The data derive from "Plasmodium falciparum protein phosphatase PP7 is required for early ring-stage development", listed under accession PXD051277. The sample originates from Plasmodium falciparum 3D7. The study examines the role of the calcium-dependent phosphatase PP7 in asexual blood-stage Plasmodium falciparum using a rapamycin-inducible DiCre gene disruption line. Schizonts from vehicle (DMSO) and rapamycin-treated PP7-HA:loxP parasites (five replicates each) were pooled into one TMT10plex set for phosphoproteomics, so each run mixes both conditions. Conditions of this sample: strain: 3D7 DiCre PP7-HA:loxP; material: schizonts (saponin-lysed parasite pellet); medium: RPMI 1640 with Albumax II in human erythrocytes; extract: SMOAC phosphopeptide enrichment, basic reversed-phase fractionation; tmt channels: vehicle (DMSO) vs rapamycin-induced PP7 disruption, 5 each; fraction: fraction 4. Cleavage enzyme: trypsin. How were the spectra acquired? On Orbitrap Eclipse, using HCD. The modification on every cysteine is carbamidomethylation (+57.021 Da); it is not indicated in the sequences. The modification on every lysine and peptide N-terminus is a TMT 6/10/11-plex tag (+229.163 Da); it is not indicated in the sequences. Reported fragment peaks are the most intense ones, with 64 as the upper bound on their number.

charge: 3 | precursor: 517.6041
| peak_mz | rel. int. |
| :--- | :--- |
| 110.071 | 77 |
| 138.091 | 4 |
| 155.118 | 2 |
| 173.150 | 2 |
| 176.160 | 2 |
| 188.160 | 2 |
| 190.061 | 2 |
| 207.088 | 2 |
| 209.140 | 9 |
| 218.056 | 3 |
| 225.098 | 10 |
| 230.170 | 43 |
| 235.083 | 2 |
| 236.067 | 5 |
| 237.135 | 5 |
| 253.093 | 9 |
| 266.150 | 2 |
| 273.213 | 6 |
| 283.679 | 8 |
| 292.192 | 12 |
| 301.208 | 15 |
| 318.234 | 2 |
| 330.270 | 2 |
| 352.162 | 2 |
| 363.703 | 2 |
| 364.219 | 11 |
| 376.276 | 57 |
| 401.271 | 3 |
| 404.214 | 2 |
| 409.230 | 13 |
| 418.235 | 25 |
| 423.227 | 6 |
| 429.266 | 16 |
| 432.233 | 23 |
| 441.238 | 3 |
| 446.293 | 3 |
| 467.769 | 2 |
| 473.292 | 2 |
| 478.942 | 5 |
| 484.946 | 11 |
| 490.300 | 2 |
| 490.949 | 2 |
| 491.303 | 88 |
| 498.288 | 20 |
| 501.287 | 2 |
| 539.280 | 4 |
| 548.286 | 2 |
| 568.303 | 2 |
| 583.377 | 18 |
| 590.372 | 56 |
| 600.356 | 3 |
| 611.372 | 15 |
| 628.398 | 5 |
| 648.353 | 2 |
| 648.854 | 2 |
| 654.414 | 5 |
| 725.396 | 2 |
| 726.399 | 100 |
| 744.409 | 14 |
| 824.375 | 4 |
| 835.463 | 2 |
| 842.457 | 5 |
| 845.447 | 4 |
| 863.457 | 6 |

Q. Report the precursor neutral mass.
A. 1549.790 Da, calculated as (m/z − 1.00728) × 3.

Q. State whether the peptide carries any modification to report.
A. Yes. The peptide carries the following: phosphorylation on S3.

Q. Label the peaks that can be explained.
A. 376.276: y1 +K, 491.303: y2 +D, 590.372: y3 +V, 364.219: y4(2+) +H, 842.457: y5 +D, 301.208: b1 +A, 429.266: b2 +Q, 824.375: b5 +S(ph)ID, 473.292: y2-H2O, 498.288: b3-H3PO4, 611.372: b4-H3PO4, 726.399: b5-H3PO4, 863.457: b6-H3PO4, 432.233: b6-H3PO4(2+), 539.280: b8-H3PO4(2+), 273.213: a1, 401.271: a2, 484.946: precursor-H3PO4(3+), 209.140: int HV-CO, 225.098: int DH-CO, 237.135: int HV, 253.093: int DH, 352.162: int DHV, 110.071: H immonium, 230.170: whole tag

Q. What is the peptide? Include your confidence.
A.
1) AQS(ph)IDHVDK	near certain

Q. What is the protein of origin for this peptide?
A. Adenylyl cyclase beta (PF3D7_0802600, C0H4R1), residues 1570 to 1578.